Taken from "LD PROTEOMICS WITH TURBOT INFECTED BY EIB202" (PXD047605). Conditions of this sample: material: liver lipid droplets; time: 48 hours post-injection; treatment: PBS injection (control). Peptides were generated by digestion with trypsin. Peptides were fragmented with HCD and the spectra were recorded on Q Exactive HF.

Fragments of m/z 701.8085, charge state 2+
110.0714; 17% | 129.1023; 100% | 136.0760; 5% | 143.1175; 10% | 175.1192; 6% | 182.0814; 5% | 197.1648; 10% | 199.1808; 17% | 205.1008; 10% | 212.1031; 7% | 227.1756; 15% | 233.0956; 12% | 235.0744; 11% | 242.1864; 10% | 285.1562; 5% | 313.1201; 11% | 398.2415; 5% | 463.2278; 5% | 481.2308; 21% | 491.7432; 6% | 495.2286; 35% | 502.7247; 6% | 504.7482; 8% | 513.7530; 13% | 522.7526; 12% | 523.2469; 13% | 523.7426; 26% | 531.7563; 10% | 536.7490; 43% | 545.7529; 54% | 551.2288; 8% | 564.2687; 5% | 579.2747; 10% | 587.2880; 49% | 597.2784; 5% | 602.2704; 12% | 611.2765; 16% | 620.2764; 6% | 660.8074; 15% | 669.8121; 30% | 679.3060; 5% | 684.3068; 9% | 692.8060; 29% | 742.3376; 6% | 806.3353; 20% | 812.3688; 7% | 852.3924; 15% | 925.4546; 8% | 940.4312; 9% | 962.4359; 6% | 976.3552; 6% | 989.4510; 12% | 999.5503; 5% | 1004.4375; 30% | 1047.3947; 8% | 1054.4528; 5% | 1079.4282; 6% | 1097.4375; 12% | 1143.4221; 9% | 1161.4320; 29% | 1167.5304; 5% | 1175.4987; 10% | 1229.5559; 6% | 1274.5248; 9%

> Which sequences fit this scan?
KINAM[Oxidation]YDHTMY (confidence 0.99)

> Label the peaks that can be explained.
545.7529 b9++, 536.7490 b9-H2O++, 495.2286 b8++, 669.8121 precursor-CH4SO++, 1161.4320 y9+, 692.8060 precursor-H2O++, 110.0714 imm(H), 611.2765 b10++, 852.3924 b7+, 1097.4375 y9-CH4SO+, 602.2704 b10-H2O++, 989.4510 b8+, 313.1201 y2+, 242.1864 b2+, 1143.4221 y9-H2O+, 1274.5248 y10+, 925.4546 b8-CH4SO+, 1047.3947 y8+, 551.2288 y4+, 976.3552 y7+, 182.0814 y1+, 136.0760 imm(Y)

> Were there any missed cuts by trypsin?
1 left uncut: after K1.

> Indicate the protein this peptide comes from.
Flavin-containing monooxygenase (SMAX5B_017607, A0A2U9C3Z0), residues 547 to 557 (not unique: other genes encoding it, 2).

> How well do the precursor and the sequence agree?
Calc. m/z 701.8101, error -2.3 ppm.